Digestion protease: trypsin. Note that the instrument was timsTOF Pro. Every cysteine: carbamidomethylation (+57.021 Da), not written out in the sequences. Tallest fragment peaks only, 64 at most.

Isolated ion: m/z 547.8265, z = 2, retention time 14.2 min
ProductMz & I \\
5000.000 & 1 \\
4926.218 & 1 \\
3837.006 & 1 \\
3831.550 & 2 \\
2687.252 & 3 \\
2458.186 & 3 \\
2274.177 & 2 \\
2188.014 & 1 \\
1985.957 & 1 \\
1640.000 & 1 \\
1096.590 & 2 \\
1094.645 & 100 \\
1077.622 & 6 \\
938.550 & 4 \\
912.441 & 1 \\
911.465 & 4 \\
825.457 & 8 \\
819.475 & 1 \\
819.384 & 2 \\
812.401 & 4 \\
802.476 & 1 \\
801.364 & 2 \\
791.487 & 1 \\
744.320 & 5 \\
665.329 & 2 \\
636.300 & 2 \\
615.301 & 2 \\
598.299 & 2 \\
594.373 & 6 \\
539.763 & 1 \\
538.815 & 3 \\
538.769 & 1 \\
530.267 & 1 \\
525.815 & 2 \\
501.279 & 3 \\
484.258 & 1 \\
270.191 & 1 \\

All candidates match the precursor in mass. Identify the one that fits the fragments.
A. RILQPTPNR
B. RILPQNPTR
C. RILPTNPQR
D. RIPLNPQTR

Select D (RIPLNPQTR). b and y ions matched in the spectrum: 3 for A, 4 for B, 3 for C and 6 for D.

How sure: high
Fragment matches: 270.191 b2 | 484.258 y4-NH3 | 501.279 y4 | 538.815 precursor-H2O²⁺ | 594.373 b5 | 598.299 y5-NH3 | 791.487 a7 | 819.475 b7 | 825.457 y7 | 938.550 y8 | 1094.645 precursor